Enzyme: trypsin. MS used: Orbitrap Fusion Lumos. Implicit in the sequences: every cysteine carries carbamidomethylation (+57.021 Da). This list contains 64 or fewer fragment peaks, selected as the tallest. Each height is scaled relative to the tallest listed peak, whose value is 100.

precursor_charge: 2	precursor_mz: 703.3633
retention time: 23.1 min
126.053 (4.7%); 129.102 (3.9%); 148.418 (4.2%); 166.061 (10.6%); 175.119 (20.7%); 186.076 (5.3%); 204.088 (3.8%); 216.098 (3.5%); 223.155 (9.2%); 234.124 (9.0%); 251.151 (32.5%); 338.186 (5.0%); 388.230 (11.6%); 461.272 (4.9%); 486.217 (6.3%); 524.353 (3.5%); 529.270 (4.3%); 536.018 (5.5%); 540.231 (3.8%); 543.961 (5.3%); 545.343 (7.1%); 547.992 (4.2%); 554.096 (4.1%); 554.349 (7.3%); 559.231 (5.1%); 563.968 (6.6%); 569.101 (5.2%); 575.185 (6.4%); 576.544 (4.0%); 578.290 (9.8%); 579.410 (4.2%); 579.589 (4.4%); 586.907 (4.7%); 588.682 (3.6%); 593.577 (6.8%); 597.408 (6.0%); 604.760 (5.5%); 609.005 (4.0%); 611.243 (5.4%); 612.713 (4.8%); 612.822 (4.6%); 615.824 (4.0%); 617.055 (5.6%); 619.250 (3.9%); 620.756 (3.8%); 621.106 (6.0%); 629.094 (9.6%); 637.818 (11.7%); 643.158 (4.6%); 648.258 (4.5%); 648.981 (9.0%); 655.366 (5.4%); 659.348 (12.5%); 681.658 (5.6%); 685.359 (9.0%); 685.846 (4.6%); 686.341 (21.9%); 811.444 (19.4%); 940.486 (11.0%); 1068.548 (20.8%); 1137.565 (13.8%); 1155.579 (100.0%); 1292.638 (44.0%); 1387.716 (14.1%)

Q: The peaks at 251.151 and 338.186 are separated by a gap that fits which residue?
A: The gap comes to 87.035. The residue that fits is serine (S), residue mass 87.032.

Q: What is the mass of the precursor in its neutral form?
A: Subtract 1.00728 from the m/z and multiply the result by 2: 1404.712 Da.

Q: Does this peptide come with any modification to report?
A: No modifications to list.

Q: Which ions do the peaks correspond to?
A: [(175.119, "y1"), (545.343, "y4"), (811.444, "y6"), (940.486, "y7"), (1068.548, "y8"), (1155.579, "y9"), (578.290, "y9++"), (1292.638, "y10"), (251.151, "b2"), (338.186, "b3"), (1137.565, "y9-H2O"), (637.818, "y10-H2O++"), (223.155, "a2"), (216.098, "int SQ")]

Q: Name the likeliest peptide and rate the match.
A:
  LHSQEHEEIKR	confident

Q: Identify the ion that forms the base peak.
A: m/z 1155.579 is labelled y9, which refers to the last 9 residues (SQEHEEIKR), charge 1+.

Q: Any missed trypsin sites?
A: The missed-cleavage count is 1, with no cut after K10.